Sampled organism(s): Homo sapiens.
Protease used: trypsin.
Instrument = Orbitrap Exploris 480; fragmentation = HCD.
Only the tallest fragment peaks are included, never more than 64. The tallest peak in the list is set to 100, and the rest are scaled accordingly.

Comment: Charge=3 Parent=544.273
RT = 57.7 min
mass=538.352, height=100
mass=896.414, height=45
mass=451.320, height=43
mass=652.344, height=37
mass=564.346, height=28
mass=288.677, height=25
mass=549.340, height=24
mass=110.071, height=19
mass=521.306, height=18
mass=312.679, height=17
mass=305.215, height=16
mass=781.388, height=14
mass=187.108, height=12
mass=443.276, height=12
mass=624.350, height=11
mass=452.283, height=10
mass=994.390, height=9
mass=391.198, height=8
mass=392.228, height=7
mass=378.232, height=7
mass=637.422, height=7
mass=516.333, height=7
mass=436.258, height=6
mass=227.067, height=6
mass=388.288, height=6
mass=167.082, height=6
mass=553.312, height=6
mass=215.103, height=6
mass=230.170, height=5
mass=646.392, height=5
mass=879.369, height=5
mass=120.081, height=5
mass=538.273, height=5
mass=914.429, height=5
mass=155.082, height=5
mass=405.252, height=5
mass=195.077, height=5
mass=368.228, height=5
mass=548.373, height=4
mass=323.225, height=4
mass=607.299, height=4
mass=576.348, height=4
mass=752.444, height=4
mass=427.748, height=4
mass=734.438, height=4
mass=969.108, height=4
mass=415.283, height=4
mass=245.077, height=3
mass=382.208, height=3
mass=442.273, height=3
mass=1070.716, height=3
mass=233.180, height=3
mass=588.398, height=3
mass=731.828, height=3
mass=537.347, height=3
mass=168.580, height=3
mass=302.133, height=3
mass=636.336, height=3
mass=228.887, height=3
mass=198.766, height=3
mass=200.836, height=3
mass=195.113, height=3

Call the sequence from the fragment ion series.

In neutral form, the 3+ precursor at m/z 544.273 has a mass of 1629.797 Da.

We read the y series from the C-terminus, starting from water plus a proton (19.018):
y1 451.320: +432.302 = K(+304.21)
y2 538.352: +87.032 = S
y3 637.422: +99.070 = V
y4 752.444: +115.022 = D
From the final y ion to the whole peptide (MH+): 878.36 = residues left unassigned

b series (read from the N-terminus; start 1.007, a proton):
b1 452.283: +451.276 = F with the terminal +304.21
b? 879.369: +427.086 = residues left unassigned
b? 994.390: +115.021 = D
How far from the last b ion to MH+ minus water? 618.40 = residues left unassigned

Putting the steps together: [+304.2071]-F[427.086 Da]DVSK[+304.2071]. This is not a full sequence.

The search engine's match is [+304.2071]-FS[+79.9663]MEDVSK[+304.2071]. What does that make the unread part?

427.086 = S[+79.9663]ME (calculated 427.081)
Whole peptide: calculated 1629.797 Da, measured 1629.797.

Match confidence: secure, 99%
Peak assignments: y1 (451.320), y2 (538.352), y3 (637.422), y4 (752.444), b1 (452.283), b4 (879.369), b5 (994.390), y4-H2O (734.438), b2-H3PO4 (521.306), b3-H3PO4 (652.344), b4-H3PO4 (781.388), b5-H3PO4 (896.414), precursor-H2O^3 (538.273), internal VS (187.108), internal DV (215.103), internal ED-H2O (227.067), internal ED (245.077), internal DVS (302.133), imm(F) (120.081), whole tag (305.215)